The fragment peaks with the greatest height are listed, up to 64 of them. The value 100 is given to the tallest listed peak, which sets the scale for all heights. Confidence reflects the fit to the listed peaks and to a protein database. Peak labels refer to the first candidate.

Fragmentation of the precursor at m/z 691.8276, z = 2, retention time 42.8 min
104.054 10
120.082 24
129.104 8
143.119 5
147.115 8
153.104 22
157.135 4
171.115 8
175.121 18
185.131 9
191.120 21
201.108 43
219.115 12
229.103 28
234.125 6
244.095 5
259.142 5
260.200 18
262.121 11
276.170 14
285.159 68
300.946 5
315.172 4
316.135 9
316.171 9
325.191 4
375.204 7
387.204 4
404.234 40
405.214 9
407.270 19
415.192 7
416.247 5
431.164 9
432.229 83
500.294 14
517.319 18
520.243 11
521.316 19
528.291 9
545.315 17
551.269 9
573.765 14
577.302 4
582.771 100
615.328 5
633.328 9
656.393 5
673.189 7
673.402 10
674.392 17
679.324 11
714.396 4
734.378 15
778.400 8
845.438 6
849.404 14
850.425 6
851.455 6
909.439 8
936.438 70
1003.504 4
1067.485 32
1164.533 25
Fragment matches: 104.05 is M immonium | 120.08 is F immonium | 175.12 is y1 | 191.12 is a2 | 201.11 is int(PM-CO) | 219.12 is b2 | 229.10 is int(PM) | 259.14 is y2-NH3 | 276.17 is y2 | 316.14 is int(PMS) | 316.17 is b3 | 387.20 is y3-H2O | 405.21 is y3 | 431.16 is int(PMSD) | 520.24 is y4 | 573.77 is y10-H2O^2 | 582.77 is y10^2 | 633.33 is y5 | 734.38 is y6 | 849.40 is y7 | 936.44 is y8 | 1067.49 is y9 | 1164.53 is y10
Candidates:
* FAPMSDTIDETR (prob. 99%)
Modified residues: none | Molecular formula: C58H91N15O22S | Theoretical neutral mass: 1381.6184 Da | Precursor error: +16.1 ppm | Share of listed intensity explained: 49% | Precursor neutral mass: 1381.641 Da | Residues whose order the peaks leave open: F1-A2

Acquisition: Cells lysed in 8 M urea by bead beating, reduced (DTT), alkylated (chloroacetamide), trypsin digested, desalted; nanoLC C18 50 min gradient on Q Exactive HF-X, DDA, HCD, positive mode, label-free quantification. Sample conditions: material: bacterial cells; medium: meat simulation medium; time: exponential growth phase. The protein sample was treated with trypsin for digestion. MS instrument: Q Exactive HF-X | fragmentation: HCD.